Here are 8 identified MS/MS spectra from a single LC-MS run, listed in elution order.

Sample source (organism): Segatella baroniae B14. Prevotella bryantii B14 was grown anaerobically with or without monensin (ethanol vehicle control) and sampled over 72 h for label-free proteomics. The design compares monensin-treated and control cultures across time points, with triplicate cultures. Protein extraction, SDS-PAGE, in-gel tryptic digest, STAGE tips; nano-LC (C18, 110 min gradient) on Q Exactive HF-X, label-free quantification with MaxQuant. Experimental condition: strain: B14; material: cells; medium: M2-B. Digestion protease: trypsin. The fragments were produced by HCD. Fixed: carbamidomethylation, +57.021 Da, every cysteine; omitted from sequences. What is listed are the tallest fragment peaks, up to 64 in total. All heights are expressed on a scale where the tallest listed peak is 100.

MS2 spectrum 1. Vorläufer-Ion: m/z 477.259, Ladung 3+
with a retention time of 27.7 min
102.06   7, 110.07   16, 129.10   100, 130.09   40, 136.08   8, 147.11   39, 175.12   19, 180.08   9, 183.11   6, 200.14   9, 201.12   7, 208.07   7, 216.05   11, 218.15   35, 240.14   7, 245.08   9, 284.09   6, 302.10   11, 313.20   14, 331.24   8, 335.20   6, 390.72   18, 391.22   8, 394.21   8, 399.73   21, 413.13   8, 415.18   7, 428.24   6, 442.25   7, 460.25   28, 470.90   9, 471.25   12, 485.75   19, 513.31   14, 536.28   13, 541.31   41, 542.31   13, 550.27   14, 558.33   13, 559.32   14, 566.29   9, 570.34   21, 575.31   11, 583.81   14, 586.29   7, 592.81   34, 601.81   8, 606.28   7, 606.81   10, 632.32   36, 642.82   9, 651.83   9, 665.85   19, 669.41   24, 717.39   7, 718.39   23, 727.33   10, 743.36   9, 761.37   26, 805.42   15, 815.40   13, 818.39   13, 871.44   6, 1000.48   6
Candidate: VGRVEKEGDEIAK (0.99)
Formula: C60H104N18O22 | Matched intensity: 60% | Taxon: Segatella baroniae | Stretches of unproven order: G2-R3, V4-E5
Interpreted peaks: 147.11 y_1+; 218.15 y_2+; 331.24 y_3+; 575.31 y_5+; 632.32 y_6+; 761.37 y_7+; 665.85 y_12++; 313.20 b_3+; 541.31 b_5+; 669.41 b_6+; 335.20 b_6++; 399.73 b_7++; 428.24 b_8++; 485.75 b_9++; 550.27 b_10++; 606.81 b_11++; 130.09 y_1-NH3+; 200.14 y_2-H2O+; 201.12 y_2-NH3+; 743.36 y_7-H2O+; 871.44 y_8-H2O+; 1000.48 y_9-H2O+; 390.72 b_7-H2O++; 391.22 b_7-NH3++; 129.10 a_2+; 513.31 a_5+; 471.25 precursor-H2O+++; 245.08 int(DE); 284.09 int(EGD-H2O); 302.10 int(EGD); 415.18 int(GDEI); 102.06 immonium E

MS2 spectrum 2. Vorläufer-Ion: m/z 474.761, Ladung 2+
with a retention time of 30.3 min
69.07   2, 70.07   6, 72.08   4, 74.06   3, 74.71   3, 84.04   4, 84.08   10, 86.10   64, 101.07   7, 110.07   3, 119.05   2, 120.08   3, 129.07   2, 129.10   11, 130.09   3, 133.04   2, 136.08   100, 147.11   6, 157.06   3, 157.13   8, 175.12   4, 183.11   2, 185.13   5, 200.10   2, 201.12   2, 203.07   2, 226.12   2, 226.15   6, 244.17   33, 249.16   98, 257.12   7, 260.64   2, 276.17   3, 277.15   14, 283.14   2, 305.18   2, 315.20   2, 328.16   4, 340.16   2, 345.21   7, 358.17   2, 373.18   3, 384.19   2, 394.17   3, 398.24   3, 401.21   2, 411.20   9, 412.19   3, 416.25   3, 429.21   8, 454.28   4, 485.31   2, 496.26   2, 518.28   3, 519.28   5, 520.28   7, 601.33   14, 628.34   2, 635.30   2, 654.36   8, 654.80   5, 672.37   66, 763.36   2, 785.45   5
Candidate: YIAGQATPK (0.99)
Formula: C43H69N11O13 | Matched intensity: 82% | Taxon: Segatella baroniae | Stretches of unproven order: G4-Q5
Interpreted peaks: 147.11 y_1+; 244.17 y_2+; 345.21 y_3+; 416.25 y_4+; 601.33 y_6+; 672.37 y_7+; 785.45 y_8+; 277.15 b_2+; 129.10 y_1-H2O+; 130.09 y_1-NH3+; 226.15 y_2-H2O+; 398.24 y_4-H2O+; 654.36 y_7-H2O+; 249.16 a_2+; 129.07 int(AG); 157.13 int(IA-CO); 185.13 int(IA); 200.10 int(QA); 257.12 int(AGQ); 328.16 int(AGQA); 358.17 int(GQAT); 70.07 immonium P; 74.06 immonium T; 84.04 immonium Q-NH3; 84.08 immonium K-NH3; 86.10 immonium L/I; 101.07 immonium Q; 136.08 immonium Y

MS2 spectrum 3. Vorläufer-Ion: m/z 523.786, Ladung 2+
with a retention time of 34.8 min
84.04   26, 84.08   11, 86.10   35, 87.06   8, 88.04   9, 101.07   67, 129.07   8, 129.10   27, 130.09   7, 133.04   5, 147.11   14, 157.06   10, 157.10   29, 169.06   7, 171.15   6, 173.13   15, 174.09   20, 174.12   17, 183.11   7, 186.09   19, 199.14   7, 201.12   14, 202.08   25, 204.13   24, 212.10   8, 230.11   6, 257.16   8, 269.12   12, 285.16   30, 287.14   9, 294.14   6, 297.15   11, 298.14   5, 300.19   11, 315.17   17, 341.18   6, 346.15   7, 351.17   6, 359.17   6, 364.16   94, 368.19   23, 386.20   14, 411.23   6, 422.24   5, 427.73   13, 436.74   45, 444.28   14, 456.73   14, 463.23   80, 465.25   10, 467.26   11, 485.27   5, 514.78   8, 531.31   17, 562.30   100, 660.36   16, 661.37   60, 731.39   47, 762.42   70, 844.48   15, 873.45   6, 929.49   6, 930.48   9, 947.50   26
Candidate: VGQTVVVCGK (0.99)
Formula: C44H79N13O14S | Matched intensity: 74% | Taxon: Segatella baroniae | Stretches of unproven order: none
Interpreted peaks: 147.11 y_1+; 204.13 y_2+; 364.16 y_3+; 463.23 y_4+; 562.30 y_5+; 661.37 y_6+; 762.42 y_7+; 947.50 y_9+; 157.10 b_2+; 285.16 b_3+; 386.20 b_4+; 485.27 b_5+; 130.09 y_1-NH3+; 346.15 y_3-H2O+; 873.45 y_8-NH3+; 436.74 y_8-H2O++; 929.49 y_9-H2O+; 930.48 y_9-NH3+; 465.25 y_9-H2O++; 368.19 b_4-H2O+; 467.26 b_5-H2O+; 129.10 a_2+; 257.16 a_3+; 514.78 precursor-H2O++; 171.15 int(VV-CO); 173.13 int(TV-CO); 183.11 int(TV-H2O); 186.09 int(GQ); 199.14 int(VV); 201.12 int(TV); 212.10 int(QT-H2O); 230.11 int(QT); 269.12 int(GQT-H2O); 287.14 int(GQT); 300.19 int(TVV); 359.17 int(VVC); 84.04 immonium Q-NH3; 84.08 immonium K-NH3; 101.07 immonium Q; 133.04 immonium C(cam)

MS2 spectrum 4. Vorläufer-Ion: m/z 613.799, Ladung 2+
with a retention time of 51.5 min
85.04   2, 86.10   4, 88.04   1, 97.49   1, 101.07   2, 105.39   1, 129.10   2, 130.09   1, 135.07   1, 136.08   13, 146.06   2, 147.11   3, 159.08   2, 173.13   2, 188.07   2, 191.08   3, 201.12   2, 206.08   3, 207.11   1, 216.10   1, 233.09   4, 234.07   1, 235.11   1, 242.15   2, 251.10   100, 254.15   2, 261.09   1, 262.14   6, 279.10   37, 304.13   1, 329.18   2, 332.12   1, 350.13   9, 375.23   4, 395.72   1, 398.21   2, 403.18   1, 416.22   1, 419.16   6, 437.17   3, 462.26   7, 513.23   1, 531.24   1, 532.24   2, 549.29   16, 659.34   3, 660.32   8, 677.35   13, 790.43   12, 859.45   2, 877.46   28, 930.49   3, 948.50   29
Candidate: DYASLQSSLDK (0.99)
Formula: C52H83N13O21 | Matched intensity: 92% | Taxon: Segatella baroniae | Stretches of unproven order: D1-Y2
Interpreted peaks: 147.11 y_1+; 262.14 y_2+; 375.23 y_3+; 462.26 y_4+; 549.29 y_5+; 677.35 y_6+; 790.43 y_7+; 395.72 y_7++; 877.46 y_8+; 948.50 y_9+; 279.10 b_2+; 350.13 b_3+; 437.17 b_4+; 129.10 y_1-H2O+; 130.09 y_1-NH3+; 659.34 y_6-H2O+; 660.32 y_6-NH3+; 859.45 y_8-H2O+; 930.49 y_9-H2O+; 261.09 b_2-H2O+; 332.12 b_3-H2O+; 419.16 b_4-H2O+; 532.24 b_5-H2O+; 88.04 a_1+; 251.10 a_2+; 159.08 int(AS); 173.13 int(SL-CO); 201.12 int(SL); 207.11 int(YA-CO); 216.10 int(QS); 235.11 int(YA); 242.15 int(LQ); 329.18 int(SLQ); 403.18 int(SSLD); 416.22 int(SLQS); 86.10 immonium L/I; 101.07 immonium Q; 136.08 immonium Y

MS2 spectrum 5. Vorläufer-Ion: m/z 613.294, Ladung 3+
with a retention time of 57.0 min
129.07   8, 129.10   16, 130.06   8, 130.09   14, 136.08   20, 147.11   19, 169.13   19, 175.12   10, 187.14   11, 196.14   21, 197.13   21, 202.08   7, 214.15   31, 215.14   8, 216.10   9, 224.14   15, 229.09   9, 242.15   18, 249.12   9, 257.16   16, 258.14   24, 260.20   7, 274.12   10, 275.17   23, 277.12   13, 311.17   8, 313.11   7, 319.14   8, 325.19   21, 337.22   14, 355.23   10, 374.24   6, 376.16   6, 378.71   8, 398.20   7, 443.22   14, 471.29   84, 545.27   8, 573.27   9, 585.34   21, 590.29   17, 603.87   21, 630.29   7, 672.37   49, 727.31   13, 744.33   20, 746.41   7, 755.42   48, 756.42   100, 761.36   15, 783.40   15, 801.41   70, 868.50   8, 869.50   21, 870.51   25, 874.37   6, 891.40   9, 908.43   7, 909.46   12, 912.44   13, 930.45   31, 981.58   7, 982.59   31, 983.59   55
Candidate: LTNNFGNFEESNPVQK (0.99)
Formula: C80H120N22O28 | Matched intensity: 53% | Taxon: Segatella baroniae | Stretches of unproven order: L1-T2, G6-N7
Interpreted peaks: 147.11 y_1+; 275.17 y_2+; 374.24 y_3+; 471.29 y_4+; 585.34 y_5+; 672.37 y_6+; 801.41 y_7+; 930.45 y_8+; 215.14 b_2+; 443.22 b_4+; 590.29 b_5+; 761.36 b_7+; 908.43 b_8+; 129.10 y_1-H2O+; 130.09 y_1-NH3+; 257.16 y_2-H2O+; 258.14 y_2-NH3+; 783.40 y_7-H2O+; 912.44 y_8-H2O+; 197.13 b_2-H2O+; 311.17 b_3-H2O+; 573.27 b_5-NH3+; 630.29 b_6-NH3+; 744.33 b_7-NH3+; 891.40 b_8-NH3+; 187.14 a_2+; 202.08 int(SN); 216.10 int(TN); 229.09 int(NN); 249.12 int(FE-CO); 277.12 int(FE); 319.14 int(NFG); 325.19 int(PVQ); 376.16 int(NNF); 398.20 int(SNPV)

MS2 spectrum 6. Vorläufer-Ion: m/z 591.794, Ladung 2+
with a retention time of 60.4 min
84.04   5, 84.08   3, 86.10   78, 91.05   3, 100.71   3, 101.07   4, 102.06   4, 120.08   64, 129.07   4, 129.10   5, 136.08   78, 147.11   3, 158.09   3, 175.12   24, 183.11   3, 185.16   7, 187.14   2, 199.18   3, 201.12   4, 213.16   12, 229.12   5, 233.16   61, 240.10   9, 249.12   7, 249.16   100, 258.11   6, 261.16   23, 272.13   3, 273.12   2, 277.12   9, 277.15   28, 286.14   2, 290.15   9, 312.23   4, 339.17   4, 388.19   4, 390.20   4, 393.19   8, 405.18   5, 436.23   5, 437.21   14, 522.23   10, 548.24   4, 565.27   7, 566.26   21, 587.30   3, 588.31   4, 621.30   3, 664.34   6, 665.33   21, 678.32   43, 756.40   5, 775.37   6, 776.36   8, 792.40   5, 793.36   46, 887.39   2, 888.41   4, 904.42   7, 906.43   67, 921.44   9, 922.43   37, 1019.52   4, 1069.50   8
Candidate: YILDGVESMR (0.99)
Formula: C51H83N13O17S | Matched intensity: 49% | Taxon: Segatella baroniae | Stretches of unproven order: L3-D4, S8-M9
Interpreted peaks: 175.12 y_1+; 393.19 y_3+; 522.23 y_4+; 621.30 y_5+; 678.32 y_6+; 906.43 y_8+; 1019.52 y_9+; 277.15 b_2+; 158.09 y_1-NH3+; 888.41 y_8-H2O+; 249.16 a_2+; 201.12 int(LD-CO); 229.12 int(LD); 286.14 int(LDG); 84.04 immonium E-H2O; 86.10 immonium L/I; 102.06 immonium E; 136.08 immonium Y
Probably mixed in: LFEQVEFNR (2+, m/z 591.30): 261.16 b_2+; 390.20 b_3+; 436.23 y_3+; 565.27 y_4+; 664.34 y_5+; 792.40 y_6+; 921.44 y_7+

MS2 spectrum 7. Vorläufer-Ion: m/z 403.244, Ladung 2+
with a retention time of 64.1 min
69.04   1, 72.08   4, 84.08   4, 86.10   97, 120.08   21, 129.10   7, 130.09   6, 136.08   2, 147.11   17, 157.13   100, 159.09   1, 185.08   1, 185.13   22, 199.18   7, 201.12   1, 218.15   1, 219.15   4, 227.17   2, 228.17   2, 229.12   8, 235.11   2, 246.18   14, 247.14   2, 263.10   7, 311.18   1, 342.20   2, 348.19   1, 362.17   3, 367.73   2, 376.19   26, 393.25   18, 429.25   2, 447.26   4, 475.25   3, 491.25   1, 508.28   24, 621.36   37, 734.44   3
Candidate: ALIDFVK (0.99)
Formula: C39H64N8O10 | Matched intensity: 97% | Taxon: Segatella baroniae | Stretches of unproven order: none
Interpreted peaks: 147.11 y_1+; 246.18 y_2+; 393.25 y_3+; 508.28 y_4+; 621.36 y_5+; 311.18 y_5++; 734.44 y_6+; 367.73 y_6++; 185.13 b_2+; 129.10 y_1-H2O+; 130.09 y_1-NH3+; 228.17 y_2-H2O+; 491.25 y_4-NH3+; 157.13 a_2+; 199.18 int(LI-CO); 201.12 int(ID-CO); 219.15 int(FV-CO); 227.17 int(LI); 229.12 int(ID); 235.11 int(DF-CO); 247.14 int(FV); 263.10 int(DF); 342.20 int(LID); 362.17 int(DFV); 376.19 int(IDF); 475.25 int(IDFV); 72.08 immonium V; 84.08 immonium K-NH3; 86.10 immonium L/I; 120.08 immonium F

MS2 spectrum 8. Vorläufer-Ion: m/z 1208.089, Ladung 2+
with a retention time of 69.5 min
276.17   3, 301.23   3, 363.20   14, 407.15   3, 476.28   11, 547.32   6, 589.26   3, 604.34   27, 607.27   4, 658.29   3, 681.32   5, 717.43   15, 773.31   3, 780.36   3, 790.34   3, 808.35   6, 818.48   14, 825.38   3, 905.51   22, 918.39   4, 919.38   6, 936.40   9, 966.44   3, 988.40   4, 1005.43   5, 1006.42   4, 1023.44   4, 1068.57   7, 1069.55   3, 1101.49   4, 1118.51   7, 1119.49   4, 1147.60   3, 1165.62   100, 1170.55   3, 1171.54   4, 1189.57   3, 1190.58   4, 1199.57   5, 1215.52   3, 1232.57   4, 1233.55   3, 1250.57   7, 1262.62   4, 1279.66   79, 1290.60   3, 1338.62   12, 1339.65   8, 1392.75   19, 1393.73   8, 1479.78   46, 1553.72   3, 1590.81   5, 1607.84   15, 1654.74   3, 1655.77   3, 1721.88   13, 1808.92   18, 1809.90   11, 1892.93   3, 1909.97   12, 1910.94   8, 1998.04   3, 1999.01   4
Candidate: VGYGETSNQSINPYSTLGALSTR (0.99)
Formula: C103H163N29O38 | Matched intensity: 81% | Taxon: Segatella baroniae | Stretches of unproven order: V1-E5, T22-R23
Interpreted peaks: 276.17 y_2+; 363.20 y_3+; 476.28 y_4+; 547.32 y_5+; 604.34 y_6+; 717.43 y_7+; 818.48 y_8+; 905.51 y_9+; 1068.57 y_10+; 1165.62 y_11+; 1279.66 y_12+; 1392.75 y_13+; 1479.78 y_14+; 1607.84 y_15+; 1721.88 y_16+; 1808.92 y_17+; 1909.97 y_18+; 607.27 b_6+; 808.35 b_8+; 936.40 b_9+; 1023.44 b_10+; 1250.57 b_12+; 1147.60 y_11-H2O+; 1590.81 y_15-NH3+; 1892.93 y_18-NH3+; 589.26 b_6-H2O+; 790.34 b_8-H2O+; 918.39 b_9-H2O+; 919.38 b_9-NH3+; 1005.43 b_10-H2O+; 1006.42 b_10-NH3+; 1118.51 b_11-H2O+; 1119.49 b_11-NH3+; 1232.57 b_12-H2O+; 1233.55 b_12-NH3+; 1199.57 precursor-NH3++; 407.15 int(GYGE)